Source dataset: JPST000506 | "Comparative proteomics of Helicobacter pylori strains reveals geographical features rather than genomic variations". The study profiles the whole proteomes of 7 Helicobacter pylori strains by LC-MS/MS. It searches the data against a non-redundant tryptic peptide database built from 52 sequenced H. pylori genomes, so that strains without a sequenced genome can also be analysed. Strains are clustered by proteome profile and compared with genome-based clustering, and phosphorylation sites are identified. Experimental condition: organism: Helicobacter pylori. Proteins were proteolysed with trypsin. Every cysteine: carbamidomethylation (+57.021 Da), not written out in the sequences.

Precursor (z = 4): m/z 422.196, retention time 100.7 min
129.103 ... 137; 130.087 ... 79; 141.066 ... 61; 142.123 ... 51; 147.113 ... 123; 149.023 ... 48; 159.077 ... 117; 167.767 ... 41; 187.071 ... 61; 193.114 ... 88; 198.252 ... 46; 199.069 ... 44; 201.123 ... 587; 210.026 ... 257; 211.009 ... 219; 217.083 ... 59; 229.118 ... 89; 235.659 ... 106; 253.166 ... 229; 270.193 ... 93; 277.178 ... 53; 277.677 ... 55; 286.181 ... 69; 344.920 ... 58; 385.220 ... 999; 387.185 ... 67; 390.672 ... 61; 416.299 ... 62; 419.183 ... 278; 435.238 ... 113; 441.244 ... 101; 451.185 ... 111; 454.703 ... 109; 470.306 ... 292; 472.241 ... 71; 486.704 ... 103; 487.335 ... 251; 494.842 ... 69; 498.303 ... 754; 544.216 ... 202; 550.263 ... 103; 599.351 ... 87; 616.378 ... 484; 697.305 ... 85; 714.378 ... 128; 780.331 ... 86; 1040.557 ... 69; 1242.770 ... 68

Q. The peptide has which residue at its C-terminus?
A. That is lysine (K).

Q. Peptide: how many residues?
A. Its length is 14 residues.

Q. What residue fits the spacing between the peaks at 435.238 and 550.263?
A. Peak-to-peak difference 115.025; matches aspartate (D), residue mass 115.027.

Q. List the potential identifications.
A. {"LRDLTDAGM[+15.9949]M[+15.9949]DCKK": "99%"}

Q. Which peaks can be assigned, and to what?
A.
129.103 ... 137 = y1-H2O+; 130.087 ... 79 = y1-NH3+; 141.066 ... 61 = ?; 142.123 ... 51 = ?; 147.113 ... 123 = y1+; 149.023 ... 48 = ?; 159.077 ... 117 = DA-CO internal; 167.767 ... 41 = ?; 187.071 ... 61 = DA internal; 193.114 ... 88 = b3++; 198.252 ... 46 = ?; 199.069 ... 44 = TD-H2O internal; 201.123 ... 587 = DL-CO internal; 210.026 ... 257 = ?; 211.009 ... 219 = ?; 217.083 ... 59 = TD internal; 229.118 ... 89 = DL internal; 235.659 ... 106 = ?; 253.166 ... 229 = b2-NH3+; 270.193 ... 93 = b2+; 277.178 ... 53 = ?; 277.677 ... 55 = ?; 286.181 ... 69 = ?; 344.920 ... 58 = ?; 385.220 ... 999 = b3+; 387.185 ... 67 = ?; 390.672 ... 61 = ?; 416.299 ... 62 = ?; 419.183 ... 278 = y7-CH4SO++; 435.238 ... 113 = y3+; 441.244 ... 101 = ?; 451.185 ... 111 = y7++; 454.703 ... 109 = y8-CH4SO++; 470.306 ... 292 = a4+; 472.241 ... 71 = ?; 486.704 ... 103 = y8++; 487.335 ... 251 = ?; 494.842 ... 69 = ?; 498.303 ... 754 = b4+; 544.216 ... 202 = y9++; 550.263 ... 103 = y4+; 599.351 ... 87 = b5+; 616.378 ... 484 = ?; 697.305 ... 85 = y5+; 714.378 ... 128 = b6+; 780.331 ... 86 = ?; 1040.557 ... 69 = ?; 1242.770 ... 68 = ?

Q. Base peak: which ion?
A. m/z 385.220 is due to b3+, that is, the first 3 residues (LRD), charge 1+.